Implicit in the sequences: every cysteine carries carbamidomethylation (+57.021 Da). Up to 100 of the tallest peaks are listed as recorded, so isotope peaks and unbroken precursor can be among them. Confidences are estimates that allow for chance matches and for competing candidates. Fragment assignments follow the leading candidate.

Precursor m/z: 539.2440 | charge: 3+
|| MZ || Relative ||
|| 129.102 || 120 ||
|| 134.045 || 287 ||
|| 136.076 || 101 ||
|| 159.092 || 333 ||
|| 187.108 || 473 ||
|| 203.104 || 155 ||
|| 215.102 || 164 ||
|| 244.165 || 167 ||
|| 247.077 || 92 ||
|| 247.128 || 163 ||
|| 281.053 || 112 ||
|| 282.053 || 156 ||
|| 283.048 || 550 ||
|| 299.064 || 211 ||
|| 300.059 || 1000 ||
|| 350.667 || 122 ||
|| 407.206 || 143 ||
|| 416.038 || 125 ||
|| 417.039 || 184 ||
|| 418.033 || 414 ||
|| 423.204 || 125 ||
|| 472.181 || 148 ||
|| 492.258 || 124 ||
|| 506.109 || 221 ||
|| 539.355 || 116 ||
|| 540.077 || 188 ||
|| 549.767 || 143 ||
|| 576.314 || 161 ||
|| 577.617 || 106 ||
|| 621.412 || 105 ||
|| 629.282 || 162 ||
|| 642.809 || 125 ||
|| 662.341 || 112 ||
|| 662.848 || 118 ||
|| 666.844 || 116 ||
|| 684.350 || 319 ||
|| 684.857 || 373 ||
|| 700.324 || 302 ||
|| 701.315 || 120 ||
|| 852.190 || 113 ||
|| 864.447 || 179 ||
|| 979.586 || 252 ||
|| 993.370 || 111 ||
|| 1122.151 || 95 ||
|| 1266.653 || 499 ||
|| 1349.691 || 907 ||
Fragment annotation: 187.108: y2-NH3, 159.092: immonium W, 700.324: y6, 629.282: y5, 407.206: y7++, 549.767: y10++, 642.809: y11++, 492.258: y9++, 350.667: y6++, 129.102: y1-H2O
Candidate: ESDWDGIIACHQGK
Certainty: 0.90
Modifications: only the fixed ones
Theoretical neutral mass: 1614.7097 Da
Error: +0.3 ppm
From protein: WD repeat-containing protein 36 (WDR36, Q8NI36)
Stretches of unproven order: E1-D3, G6-I7, C10-K14

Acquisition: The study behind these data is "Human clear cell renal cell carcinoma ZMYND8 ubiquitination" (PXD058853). The sample originates from Homo sapiens. Recorded for this sample: strain: HEK293T; material: cell lysate immunoprecipitate; genotype: overexpression of tagged ZMYND8, ubiquitin and SPOP. Digestion was done with trypsin. Instrument used: LTQ Orbitrap Elite. The peak lists were processed by MaxQuant, which moves fragments of known charge to their 1+ m/z.